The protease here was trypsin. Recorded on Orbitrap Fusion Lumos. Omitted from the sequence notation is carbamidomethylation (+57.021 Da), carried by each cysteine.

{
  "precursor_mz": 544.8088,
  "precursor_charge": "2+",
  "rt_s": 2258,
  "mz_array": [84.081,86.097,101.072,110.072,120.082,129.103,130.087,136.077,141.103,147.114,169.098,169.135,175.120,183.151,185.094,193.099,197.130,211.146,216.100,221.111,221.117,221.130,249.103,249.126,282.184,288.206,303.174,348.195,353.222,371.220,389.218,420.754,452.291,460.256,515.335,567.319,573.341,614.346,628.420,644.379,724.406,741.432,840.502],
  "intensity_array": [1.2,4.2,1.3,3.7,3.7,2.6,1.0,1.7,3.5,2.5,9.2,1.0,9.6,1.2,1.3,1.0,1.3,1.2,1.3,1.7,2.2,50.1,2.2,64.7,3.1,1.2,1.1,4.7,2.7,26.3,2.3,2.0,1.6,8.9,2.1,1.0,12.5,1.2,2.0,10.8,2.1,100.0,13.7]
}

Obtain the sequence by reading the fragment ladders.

The neutral mass of the precursor (m/z 544.8088, 2+) is 1087.603 Da.

The y series goes from the C-terminus, and its starting value is water plus a proton (19.018):
y1 175.120: +156.102 = R
y3 389.218: +214.098 = a mass that would fit D + V
y4 460.256: +71.038 = A
y5 573.341: +113.085 = L/I
y6 644.379: +71.038 = A
y7 741.432: +97.053 = P
y8 840.502: +99.070 = V
Last y ion to MH+: 248.11 = a mass that would fit F + T

b-ion series, N-terminus onward, starting at 1.007 (a proton):
b2 249.126: +248.119 = a mass that would fit F + T
b3 348.195: +99.069 = V

These singly charged ions give only part of the sequence: [gap 248.119]VPALA[gap 214.098]R. Any L could be I.

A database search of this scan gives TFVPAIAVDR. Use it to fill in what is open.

248.119 Da is TF, whose residues add up to 248.116.
214.098 Da is VD, whose residues add up to 214.095.
Peptide mass: 1087.603 Da (calculated).

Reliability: 0.99
Peak assignments: Imm-L/I at 86.10 | Imm-F at 120.08 | internal PA-CO at 141.10 | internal PA at 169.10 | internal VP-CO at 169.14 | y1 at 175.12 | internal VP at 197.13 | a2 at 221.13 | b2 at 249.13 | internal PAI at 282.18 | b3 at 348.20 | internal PAIA at 353.22 | y7²⁺ at 371.22 | y3 at 389.22 | y8²⁺ at 420.75 | internal PAIAV at 452.29 | y4 at 460.26 | internal PAIAVD at 567.32 | y5 at 573.34 | y6 at 644.38 | y7-NH3 at 724.41 | y7 at 741.43 | y8 at 840.50